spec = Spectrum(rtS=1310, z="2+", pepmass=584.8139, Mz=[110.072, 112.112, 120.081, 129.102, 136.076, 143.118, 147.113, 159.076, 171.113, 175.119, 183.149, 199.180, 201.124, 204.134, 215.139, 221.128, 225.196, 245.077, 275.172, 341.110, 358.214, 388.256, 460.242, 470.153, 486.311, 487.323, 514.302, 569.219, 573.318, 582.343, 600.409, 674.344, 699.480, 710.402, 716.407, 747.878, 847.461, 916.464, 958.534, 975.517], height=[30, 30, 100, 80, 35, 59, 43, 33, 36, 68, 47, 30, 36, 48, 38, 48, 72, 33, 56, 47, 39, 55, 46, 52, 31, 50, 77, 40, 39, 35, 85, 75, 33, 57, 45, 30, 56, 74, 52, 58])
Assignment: [Gln->pyro-Glu]-QNDEVIVLAGK
How sure: 99%
Modifications: cyclisation to pyroglutamate on the N-terminus; Calculated monoisotopic mass: 1167.6136 Da; Mass error: -0.3 ppm; Bonds covered: 8 of 10; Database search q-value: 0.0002; Protein match: Large ribosomal subunit protein uL24 (rplX, Q9KNZ5); Location: 7-17; Protein's organism: Vibrio cholerae; Neutral mass: 1167.613 Da; Order not shown by the fragments: Q1-D3
Fragment matches: 147.113 y1 +K, 204.134 y2 +G, 275.172 y3 +A, 388.256 y4 +L, 487.323 y5 +V, 600.409 y6 +I, 699.480 y7 +V, 341.110 b3 +[Gln->pyro-Glu]-QND, 470.153 b4 +E, 569.219 b5 +V, 129.102 y1-H2O

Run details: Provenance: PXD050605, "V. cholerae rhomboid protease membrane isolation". Material from Vibrio cholerae O1 biovar El Tor str. N16961 was analysed. Experimental condition: strain: N16961; material: membrane fraction; fraction: gel band 10. Proteolytic enzyme: trypsin. The data come from Orbitrap Fusion Lumos.